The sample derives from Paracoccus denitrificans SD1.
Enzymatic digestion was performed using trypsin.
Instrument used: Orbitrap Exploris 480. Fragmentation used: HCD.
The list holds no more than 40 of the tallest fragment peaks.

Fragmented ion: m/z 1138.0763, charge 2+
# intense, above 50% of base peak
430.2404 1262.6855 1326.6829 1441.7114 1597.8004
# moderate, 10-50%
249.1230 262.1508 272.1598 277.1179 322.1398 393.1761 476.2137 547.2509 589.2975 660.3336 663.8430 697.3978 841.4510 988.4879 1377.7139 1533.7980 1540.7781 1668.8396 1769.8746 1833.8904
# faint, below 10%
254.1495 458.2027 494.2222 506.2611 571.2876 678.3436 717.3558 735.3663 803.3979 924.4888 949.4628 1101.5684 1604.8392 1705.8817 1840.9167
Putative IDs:
1. IASYATAGVDPQIM(ox)GSGPIPASR (99%)
Modified residues: oxidation on M14 | Chemical formula: C98H159N27O33S | Mass error: +2.9 ppm | Share of listed intensity explained: 84% | Bond coverage: 14 of 22 | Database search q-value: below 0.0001 | From protein: Acetyl-CoA acetyltransferase (Pden_2026, A1B3M4) | Residues: 274-296 | Organism: Paracoccus denitrificans | Precursor neutral mass: 2274.138 Da | Order not fixed by the main ion series: I1-S3, P11-Q12, G15-S16, G17-I19, P20-A21, S22-R23
Peak labels:
254.1495 → b3-H2O
262.1508 → y2
272.1598 → b3
322.1398 → int. ASY
393.1761 → int. ASYA
430.2404 → y4
506.2611 → b5
589.2975 → b6-H2O
660.3336 → b7-H2O
663.8430 → y13^2
678.3436 → b7
697.3978 → y7
717.3558 → b8-H2O
735.3663 → b8
841.4510 → y9
924.4888 → y10-CH4SO
949.4628 → b10
988.4879 → y10
1101.5684 → y11
1262.6855 → y13-CH4SO
1326.6829 → y13
1377.7139 → y14-CH4SO
1441.7114 → y14
1533.7980 → y16-CH4SO
1540.7781 → y15
1597.8004 → y16
1604.8392 → y17-CH4SO
1668.8396 → y17
1705.8817 → y18-CH4SO
1769.8746 → y18
1840.9167 → y19